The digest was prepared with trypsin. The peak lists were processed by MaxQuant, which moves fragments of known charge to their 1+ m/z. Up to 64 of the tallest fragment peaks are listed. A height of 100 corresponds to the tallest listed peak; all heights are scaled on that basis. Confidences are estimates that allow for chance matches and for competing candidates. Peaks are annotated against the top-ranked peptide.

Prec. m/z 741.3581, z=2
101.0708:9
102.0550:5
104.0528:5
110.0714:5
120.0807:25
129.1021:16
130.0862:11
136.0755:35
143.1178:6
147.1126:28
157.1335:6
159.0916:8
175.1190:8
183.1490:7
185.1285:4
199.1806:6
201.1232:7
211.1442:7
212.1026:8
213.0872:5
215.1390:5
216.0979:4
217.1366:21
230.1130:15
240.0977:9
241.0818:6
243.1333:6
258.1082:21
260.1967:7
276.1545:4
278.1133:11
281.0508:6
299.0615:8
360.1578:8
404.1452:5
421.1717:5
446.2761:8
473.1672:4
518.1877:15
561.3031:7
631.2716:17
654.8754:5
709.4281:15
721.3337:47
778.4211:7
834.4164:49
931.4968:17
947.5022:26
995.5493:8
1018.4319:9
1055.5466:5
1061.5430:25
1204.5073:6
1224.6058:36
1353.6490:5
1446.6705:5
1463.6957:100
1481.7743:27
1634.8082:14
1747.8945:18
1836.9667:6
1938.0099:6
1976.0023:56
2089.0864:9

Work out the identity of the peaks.
  147.1126 y1
  260.1967 y2
  446.2761 y3
  561.3031 y4
  721.3337 y5
  834.4164 y6
  947.5022 y7
  1061.5430 y8
  1224.6058 y9
  1353.6490 y10
  258.1082 b2
  421.1717 b3
  129.1021 y1-H2O
  130.0862 y1-NH3
  240.0977 b2-H2O
  241.0818 b2-NH3
  404.1452 b3-NH3
  518.1877 b4-NH3
  631.2716 b5-NH3
  1018.4319 b8-H2O
  1204.5073 b9-H2O
  101.0708 a1
  230.1130 a2
  278.1133 int(YN)
  102.0550 imm. E
  136.0755 imm. Y
  159.0916 imm. W

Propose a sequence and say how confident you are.
QEYNLLC[Carbamidomethyl]DWIK [99%]